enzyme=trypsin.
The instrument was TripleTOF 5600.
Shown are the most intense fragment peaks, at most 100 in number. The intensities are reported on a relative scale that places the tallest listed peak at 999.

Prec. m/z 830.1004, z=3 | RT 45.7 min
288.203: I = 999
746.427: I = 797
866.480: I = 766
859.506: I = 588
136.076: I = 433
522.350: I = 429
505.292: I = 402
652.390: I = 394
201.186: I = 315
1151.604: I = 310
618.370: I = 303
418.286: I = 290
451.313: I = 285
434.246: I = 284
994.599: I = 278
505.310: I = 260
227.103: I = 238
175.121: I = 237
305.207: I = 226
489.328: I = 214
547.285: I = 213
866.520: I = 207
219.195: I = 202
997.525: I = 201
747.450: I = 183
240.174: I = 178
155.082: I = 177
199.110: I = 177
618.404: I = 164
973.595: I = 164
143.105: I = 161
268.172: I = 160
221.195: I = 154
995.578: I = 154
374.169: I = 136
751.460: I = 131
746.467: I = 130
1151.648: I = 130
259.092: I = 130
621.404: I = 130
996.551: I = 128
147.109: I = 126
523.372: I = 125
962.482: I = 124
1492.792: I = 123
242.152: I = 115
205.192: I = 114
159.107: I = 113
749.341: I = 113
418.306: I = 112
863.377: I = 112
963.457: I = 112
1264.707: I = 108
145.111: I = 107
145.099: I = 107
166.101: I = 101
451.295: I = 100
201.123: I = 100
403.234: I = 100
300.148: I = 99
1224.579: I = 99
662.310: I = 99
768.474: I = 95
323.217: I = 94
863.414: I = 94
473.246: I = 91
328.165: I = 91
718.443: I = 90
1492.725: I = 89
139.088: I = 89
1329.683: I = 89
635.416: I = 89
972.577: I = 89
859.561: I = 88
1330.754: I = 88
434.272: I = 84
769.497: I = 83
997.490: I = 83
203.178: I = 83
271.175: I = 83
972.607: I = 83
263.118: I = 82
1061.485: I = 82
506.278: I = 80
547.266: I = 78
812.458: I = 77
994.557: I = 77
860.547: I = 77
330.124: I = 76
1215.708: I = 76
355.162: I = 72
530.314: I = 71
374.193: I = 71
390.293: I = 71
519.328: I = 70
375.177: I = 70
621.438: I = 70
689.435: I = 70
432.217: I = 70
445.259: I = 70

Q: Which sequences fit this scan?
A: [iTRAQ8plex]-IAYVDMPGIYVVNSDGSN[Deamidated]LR, 99%

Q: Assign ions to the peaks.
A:
imm(Y): 136.076
y1: 175.121
y2-NH3: 271.175
y2: 288.203
y7(2+): 375.177
y3: 403.234
b2: 489.328
y5: 547.285
b3: 652.390
y6: 662.310
y7: 749.341
b4: 751.460
y8: 863.377
b5: 866.480
b6: 997.525
b8: 1151.604
y11: 1224.579
b9: 1264.707

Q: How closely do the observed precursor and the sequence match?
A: Calculated m/z 830.0947 implies an error of +6.9 ppm.

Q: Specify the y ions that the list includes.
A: y1, y2, y3, y5, y6, y7, y8 and y11.

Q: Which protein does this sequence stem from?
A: Dipeptidylpeptidase IV N-terminal domain-containing protein (Ahy_A08g038268, A0A445BT13), residues 420 to 439; the same sequence is also encoded elsewhere (other genes: 1).